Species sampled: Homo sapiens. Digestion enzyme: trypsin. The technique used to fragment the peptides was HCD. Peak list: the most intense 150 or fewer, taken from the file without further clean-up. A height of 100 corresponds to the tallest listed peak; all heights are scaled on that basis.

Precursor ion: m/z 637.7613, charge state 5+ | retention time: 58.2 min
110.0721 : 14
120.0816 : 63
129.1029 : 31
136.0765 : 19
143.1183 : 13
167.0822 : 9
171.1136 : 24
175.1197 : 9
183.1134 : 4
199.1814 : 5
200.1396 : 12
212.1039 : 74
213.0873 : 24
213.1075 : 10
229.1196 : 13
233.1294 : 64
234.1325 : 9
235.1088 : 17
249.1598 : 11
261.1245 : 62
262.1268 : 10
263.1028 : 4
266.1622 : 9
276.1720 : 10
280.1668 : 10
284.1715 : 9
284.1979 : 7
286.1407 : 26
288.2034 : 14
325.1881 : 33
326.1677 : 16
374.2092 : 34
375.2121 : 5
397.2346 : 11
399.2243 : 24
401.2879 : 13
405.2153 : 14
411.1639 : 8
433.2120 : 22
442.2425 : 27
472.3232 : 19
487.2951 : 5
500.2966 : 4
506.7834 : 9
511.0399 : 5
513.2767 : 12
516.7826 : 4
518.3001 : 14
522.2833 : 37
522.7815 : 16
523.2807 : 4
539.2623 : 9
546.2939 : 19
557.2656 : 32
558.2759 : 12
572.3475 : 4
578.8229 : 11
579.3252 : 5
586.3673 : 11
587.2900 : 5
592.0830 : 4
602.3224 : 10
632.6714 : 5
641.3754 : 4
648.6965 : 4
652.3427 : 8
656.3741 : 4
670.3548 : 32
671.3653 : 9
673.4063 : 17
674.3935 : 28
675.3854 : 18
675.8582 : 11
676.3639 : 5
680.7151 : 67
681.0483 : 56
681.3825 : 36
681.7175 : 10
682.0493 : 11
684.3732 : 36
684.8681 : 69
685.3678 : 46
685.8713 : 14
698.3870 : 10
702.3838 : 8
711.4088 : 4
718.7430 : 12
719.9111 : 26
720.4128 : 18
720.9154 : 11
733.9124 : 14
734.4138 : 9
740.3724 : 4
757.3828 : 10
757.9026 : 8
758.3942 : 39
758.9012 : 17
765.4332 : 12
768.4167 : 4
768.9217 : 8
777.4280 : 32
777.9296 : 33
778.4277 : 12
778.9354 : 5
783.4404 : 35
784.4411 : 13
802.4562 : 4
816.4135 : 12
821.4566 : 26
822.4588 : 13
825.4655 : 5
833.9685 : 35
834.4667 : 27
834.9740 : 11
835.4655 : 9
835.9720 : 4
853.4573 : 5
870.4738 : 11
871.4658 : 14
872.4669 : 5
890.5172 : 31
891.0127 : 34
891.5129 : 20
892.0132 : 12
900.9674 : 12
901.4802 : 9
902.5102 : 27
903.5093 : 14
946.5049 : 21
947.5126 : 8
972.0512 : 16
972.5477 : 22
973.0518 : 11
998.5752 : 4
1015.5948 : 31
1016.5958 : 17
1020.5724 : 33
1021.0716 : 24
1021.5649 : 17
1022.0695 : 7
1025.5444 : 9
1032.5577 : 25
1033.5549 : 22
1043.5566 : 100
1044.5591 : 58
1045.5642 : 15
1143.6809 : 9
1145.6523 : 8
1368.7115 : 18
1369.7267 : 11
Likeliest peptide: FKLGLDFPNLPYLIDGTHKITQSNAILR (confidence 99%)
Modifications: none
Elemental formula: C148H234N38O40
Calculated monoisotopic mass: 3183.7445 Da
Precursor mass error: +8.0 ppm
Measured neutral mass: 3183.770 Da
Marked peaks: 680.7151 = y18^3 | 120.0816 = imm. F | 681.0483 = y18^3 isotope | 681.3825 = y18^3 2nd isotope | 833.9685 = y15^2 | 783.4404 = y7-18 | 374.2092 = LPY internal | 891.0127 = y16^2 isotope | 325.1881 = PNL internal | 777.9296 = y14^2 isotope | 1020.5724 = y18^2 | 777.4280 = y14^2 | 890.5172 = y16^2 | 1015.5948 = y9 | 674.3935 = b6 | 902.5102 = y8 | 834.4667 = y15^2 isotope | 719.9111 = y13^2 | 286.1407 = GLD internal | 821.4566 = b7 | 1032.5577 = b9 | 399.2243 = LGLD internal | 1021.0716 = y18^2 isotope | 972.5477 = y17^2 isotope | 433.2120 = GLDF internal | 1033.5549 = b9 isotope | 891.5129 = y16^2 2nd isotope | 136.0765 = imm. Y | 472.3232 = y4 | 720.4128 = y13^2 isotope | 1016.5958 = y9 isotope | 673.4063 = y6 | 1021.5649 = y18^2 2nd isotope | 972.0512 = y17^2 | 110.0721 = imm. H | 288.2034 = y2 | 903.5093 = y8 isotope | 401.2879 = y3 | 784.4411 = y7-18 isotope | 822.4588 = b7 isotope | 892.0132 = y16^2 3rd isotope | 778.4277 = y14^2 2nd isotope | 720.9154 = y13^2 2nd isotope | 973.0518 = y17^2 2nd isotope | 586.3673 = y5 | 834.9740 = y15^2 2nd isotope | 602.3224 = PYLID internal | 681.7175 = y18^3 3rd isotope | 698.3870 = PNLPYL internal | 276.1720 = b2 | 175.1197 = y1 | 901.4802 = b8-17 | 1143.6809 = y10 | 411.1639 = DGTH internal | 768.9217 = y14-17^2 | 1145.6523 = b10 | 284.1979 = LGL internal | 1022.0695 = y18^2 3rd isotope | 375.2121 = LPY internal isotope | 778.9354 = y14^2 3rd isotope | 825.4655 = y15-17^2 | 487.2951 = LPYL internal | 516.7826 = b9^2 | 572.3475 = y10^2 | 998.5752 = y9-17 | 768.4167 = y14-18^2 | 711.4088 = y13-17^2 | 656.3741 = b6-18